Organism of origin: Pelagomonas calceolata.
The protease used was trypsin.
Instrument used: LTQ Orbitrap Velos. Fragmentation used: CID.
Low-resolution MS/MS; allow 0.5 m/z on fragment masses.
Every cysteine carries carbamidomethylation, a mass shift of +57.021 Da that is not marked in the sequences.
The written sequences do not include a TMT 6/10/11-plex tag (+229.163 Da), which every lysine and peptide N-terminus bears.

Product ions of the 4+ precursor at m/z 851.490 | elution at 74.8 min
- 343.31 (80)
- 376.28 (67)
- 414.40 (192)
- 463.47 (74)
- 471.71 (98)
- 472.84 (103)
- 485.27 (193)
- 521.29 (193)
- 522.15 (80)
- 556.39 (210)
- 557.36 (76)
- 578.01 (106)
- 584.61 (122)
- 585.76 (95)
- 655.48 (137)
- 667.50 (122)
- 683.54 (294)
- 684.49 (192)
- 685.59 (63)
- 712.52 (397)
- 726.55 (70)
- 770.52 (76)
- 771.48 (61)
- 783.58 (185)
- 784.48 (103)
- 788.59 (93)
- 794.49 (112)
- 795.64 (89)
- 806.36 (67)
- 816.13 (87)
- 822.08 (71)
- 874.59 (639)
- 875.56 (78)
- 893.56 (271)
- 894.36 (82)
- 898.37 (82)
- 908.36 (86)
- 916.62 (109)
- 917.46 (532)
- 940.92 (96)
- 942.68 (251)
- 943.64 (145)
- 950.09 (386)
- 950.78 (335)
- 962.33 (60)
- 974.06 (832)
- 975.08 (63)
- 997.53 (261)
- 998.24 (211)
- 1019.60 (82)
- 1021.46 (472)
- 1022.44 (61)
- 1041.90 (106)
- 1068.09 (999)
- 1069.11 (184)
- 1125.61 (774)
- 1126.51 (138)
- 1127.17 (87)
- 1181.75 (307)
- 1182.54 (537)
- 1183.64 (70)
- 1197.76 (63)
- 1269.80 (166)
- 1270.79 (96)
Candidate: ALGLVSGDVLDPGDAVDVLKNLGAVAAAPAR
Posterior probability: 99%
PTMs: only the fixed ones
Molecular formula: C145[13C]8H258N38[15N]2O46
Calculated monoisotopic mass: 3401.9288 Da
Matched intensity: 40%
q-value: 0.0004
Protein match: Enoyl reductase (ER) domain-containing protein (PECAL_3P28260, A0A8J2SKV6)
Protein's organism: Pelagomonas calceolata
Neutral mass: 3401.931 Da
Order taken from the database: A1-L4, G7-D8, P12-V18, L19-L22, P29-R31
Assigned peaks:
343.31 y3
414.40 b2 or y4
485.27 y5
556.39 y6
557.36 y6 iso1
584.61 b4
655.48 y7
683.54 b5
712.52 y20 3+ or b13 2+
726.55 y8
770.52 b6
783.58 y9
784.48 y9 iso1
940.92 y27 3+
942.68 b8
943.64 b8 iso1
962.33 b18 2+
1068.09 y20 2+
1125.61 y21 2+
1181.75 y22 2+
1269.80 b11
1270.79 b11 iso1